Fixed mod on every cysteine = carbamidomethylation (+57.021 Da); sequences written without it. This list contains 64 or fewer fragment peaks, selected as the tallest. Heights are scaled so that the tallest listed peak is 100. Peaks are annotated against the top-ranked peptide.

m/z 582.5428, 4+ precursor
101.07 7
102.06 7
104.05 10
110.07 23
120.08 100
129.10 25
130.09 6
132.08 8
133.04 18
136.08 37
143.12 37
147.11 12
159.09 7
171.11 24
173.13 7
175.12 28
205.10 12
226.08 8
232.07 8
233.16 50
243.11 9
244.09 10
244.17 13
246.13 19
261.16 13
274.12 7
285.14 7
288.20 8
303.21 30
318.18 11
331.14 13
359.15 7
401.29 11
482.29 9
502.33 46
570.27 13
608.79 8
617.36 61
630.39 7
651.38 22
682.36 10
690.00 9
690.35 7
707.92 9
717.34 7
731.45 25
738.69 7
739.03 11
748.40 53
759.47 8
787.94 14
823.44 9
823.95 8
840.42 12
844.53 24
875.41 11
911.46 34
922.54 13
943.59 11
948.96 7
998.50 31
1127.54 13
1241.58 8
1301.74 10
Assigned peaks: y1 175.12, y2 288.20, y3 401.29, y4 502.33, y5 617.36, y6 748.40, y7 911.46, y8 998.50, y9 1127.54, y10 1241.58, y14 2+ 875.41, y15 2+ 948.96, y18 3+ 738.69, b2 261.16, b3 318.18, a2 233.16, internal-GL-CO 143.12, internal-GL 171.11, internal-FG 205.10, internal-DQ 244.09, internal-FH 285.14, immonium Q 101.07, immonium E 102.06, immonium M 104.05, immonium H 110.07, immonium F 120.08, immonium Y 136.08, y18 3+ isotope 739.03
Top candidate: IFGLFHDQKNESYMDTLIR 0.99
PTMs: none
Monoisotopic mass: 2326.1416 Da
Mass error: +0.2 ppm
Backbone bonds with an ion: 15 of 18
Protein match: Guanylyl cyclase C (Gucy2c, Q3UWA6)
Taxon: Mus musculus
Measured neutral mass: 2326.142 Da
Order not fixed by the main ion series: H6-K9

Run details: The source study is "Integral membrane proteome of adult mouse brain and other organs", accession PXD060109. Source organism: Mus musculus. Sample details: genotype: wild type; material: intestine; extract: integral membrane fraction (carbonate-extracted); time: adult. The protease used was trypsin.